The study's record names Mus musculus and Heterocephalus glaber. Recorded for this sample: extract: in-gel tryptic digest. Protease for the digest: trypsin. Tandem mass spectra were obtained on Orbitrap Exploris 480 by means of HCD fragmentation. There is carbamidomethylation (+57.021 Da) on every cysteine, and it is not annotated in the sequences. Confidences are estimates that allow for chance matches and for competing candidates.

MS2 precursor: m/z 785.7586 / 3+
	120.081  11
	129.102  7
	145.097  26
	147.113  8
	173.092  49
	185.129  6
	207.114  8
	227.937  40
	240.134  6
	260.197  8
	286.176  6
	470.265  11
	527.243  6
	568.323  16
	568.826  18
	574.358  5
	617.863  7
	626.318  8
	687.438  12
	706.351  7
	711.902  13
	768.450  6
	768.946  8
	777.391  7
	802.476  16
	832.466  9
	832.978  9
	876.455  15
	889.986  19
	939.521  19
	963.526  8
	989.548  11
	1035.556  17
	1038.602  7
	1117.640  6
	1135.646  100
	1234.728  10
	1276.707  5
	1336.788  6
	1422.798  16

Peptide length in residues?
Length: 24 residues.

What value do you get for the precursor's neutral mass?
(m/z − 1.00728) × 3 = 2354.254 Da.

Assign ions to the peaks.
147.113 -> y1, 260.197 -> y2, 574.358 -> y6, 687.438 -> y7, 802.476 -> y8, 939.521 -> y9, 470.265 -> y9++, 1038.602 -> y10, 1135.646 -> y11, 568.323 -> y11++, 1234.728 -> y12, 617.863 -> y12++, 1422.798 -> y14, 711.902 -> y14++, 768.450 -> y15++, 832.466 -> y17++, 889.986 -> y18++, 963.526 -> y19++, 1035.556 -> y21++, 173.092 -> b2, 286.176 -> b3, 777.391 -> b16++, 129.102 -> y1-H2O, 1117.640 -> y11-H2O, 145.097 -> a2, 185.129 -> int AI, 120.081 -> imm F, 568.826 -> y11++ iso1, 768.946 -> y15++ iso1

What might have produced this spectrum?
{"TAIGSFN[+0.9840]GALSTVPVHDLGSAVIK": "95%"}

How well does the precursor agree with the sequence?
Calculation gives m/z 785.7567, hence an error of +2.5 ppm.

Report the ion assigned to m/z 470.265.
For m/z 470.265, the assignment is y9++: the last 9 residues (HDLGSAVIK), charge 2+.

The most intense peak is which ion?
Peak at m/z 1135.646, assigned y11: the last 11 residues (PVHDLGSAVIK), charge 1+.